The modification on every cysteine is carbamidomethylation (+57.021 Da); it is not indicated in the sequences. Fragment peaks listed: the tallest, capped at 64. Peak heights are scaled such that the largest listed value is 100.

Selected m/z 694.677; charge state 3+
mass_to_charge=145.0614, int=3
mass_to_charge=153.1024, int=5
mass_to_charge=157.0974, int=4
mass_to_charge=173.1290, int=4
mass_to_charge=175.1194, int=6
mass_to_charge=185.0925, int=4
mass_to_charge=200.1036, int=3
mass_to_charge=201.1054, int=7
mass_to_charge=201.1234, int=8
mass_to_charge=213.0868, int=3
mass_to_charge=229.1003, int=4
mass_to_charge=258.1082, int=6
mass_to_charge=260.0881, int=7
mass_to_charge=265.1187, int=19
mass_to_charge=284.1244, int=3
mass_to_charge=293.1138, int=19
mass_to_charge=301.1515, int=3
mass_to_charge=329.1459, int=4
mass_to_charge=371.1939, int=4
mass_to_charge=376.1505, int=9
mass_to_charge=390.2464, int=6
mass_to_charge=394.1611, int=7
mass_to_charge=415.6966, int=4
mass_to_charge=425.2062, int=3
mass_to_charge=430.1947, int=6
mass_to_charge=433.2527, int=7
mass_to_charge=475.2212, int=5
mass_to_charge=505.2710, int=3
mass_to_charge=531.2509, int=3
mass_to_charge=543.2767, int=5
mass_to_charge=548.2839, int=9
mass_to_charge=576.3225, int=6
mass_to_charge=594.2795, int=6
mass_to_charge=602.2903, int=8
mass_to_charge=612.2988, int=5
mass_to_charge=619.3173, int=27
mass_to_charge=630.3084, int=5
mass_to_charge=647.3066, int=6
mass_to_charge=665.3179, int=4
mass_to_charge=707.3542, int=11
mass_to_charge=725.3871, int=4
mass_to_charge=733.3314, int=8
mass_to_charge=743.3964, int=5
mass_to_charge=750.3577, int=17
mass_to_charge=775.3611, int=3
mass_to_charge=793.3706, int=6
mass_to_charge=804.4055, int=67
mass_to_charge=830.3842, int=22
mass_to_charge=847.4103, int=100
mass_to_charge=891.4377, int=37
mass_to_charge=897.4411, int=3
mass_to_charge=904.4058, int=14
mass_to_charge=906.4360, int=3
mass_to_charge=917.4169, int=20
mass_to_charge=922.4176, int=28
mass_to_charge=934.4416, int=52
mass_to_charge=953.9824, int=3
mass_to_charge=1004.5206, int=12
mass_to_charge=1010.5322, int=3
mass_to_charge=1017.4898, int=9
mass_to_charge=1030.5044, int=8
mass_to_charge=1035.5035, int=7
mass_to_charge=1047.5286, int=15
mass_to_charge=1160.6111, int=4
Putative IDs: {"YETVTAQELLSPMADK(+43.01)SR": "90%"}
Mods: carbamylation on K16
Chemical formula: C88H144N24O32S
Calculated mass: 2081.0099 Da
Cleavages seen: 14 of 17
Order not shown by the fragments: Y1-E2, V4-T5, K16-S17
Identified fragments:
- 157.0974: int. SP-CO
- 173.1290: int. TV-CO
- 175.1194: y1
- 185.0925: int. SP
- 200.1036: int. AQ
- 201.1054: int. PM-CO
- 201.1234: int. TV
- 229.1003: int. PM
- 258.1082: int. QE
- 265.1187: a2
- 293.1138: b2
- 301.1515: int. TAQ
- 329.1459: int. AQE
- 371.1939: int. QEL
- 376.1505: b3-H2O
- 394.1611: b3
- 415.6966: y7-NH3++
- 430.1947: int. TAQE
- 433.2527: y3
- 475.2212: b4-H2O
- 531.2509: y4-NH3
- 548.2839: y4
- 594.2795: b5
- 602.2903: y5-NH3
- 619.3173: y5
- 647.3066: b6-H2O
- 665.3179: b6
- 733.3314: y6-NH3
- 750.3577: y6
- 775.3611: b7-H2O
- 793.3706: b7
- 830.3842: y7-NH3
- 847.4103: y7
- 904.4058: b8-H2O
- 917.4169: y8-NH3
- 922.4176: b8
- 934.4416: y8
- 1017.4898: b9-H2O
- 1030.5044: y9-NH3
- 1035.5035: b9
- 1047.5286: y9
- 1160.6111: y10

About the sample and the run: The sample originates from Enterobacter cloacae. The sample: strain: ATCC 23355; material: cell lysate; extract: streptavidin enrichment of click-labelled proteins. Enzymatic digestion was performed using trypsin. Recorded on Q Exactive Plus. Multiply charged fragments may be listed at their singly charged m/z, since the data were charge-deconvoluted.